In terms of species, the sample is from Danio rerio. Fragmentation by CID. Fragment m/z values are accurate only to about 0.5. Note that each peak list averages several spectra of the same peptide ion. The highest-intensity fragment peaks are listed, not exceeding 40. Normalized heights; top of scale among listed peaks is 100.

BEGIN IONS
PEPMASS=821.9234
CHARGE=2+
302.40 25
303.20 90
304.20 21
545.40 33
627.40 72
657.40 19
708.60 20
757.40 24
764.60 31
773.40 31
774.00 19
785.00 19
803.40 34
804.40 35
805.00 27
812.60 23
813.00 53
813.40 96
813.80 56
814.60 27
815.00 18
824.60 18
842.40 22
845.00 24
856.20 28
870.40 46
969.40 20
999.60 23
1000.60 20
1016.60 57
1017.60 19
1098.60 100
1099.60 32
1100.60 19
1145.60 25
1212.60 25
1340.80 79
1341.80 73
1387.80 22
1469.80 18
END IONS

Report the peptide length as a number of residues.
13 residues.

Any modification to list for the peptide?
No reportable modification.

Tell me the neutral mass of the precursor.
With 1.00728 as the proton mass, (m/z − 1.00728) × 2 = 1641.832 Da.

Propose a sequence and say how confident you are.
VRELENEVELEQR (high, 99%)

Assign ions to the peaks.
303.20 = y2 | 545.40 = y4 | 627.40 = b5 | 657.40 = y5-NH3 | 773.40 = y6 | 813.40 = p-H2O++ | 813.80 = p-NH3++ | 870.40 = b7 | 999.60 = y8-NH3 | 1016.60 = y8 | 1017.60 = y8 isotope | 1098.60 = b9 | 1099.60 = b9 isotope | 1145.60 = y9 | 1340.80 = b11 | 1341.80 = b11 isotope | 1387.80 = y11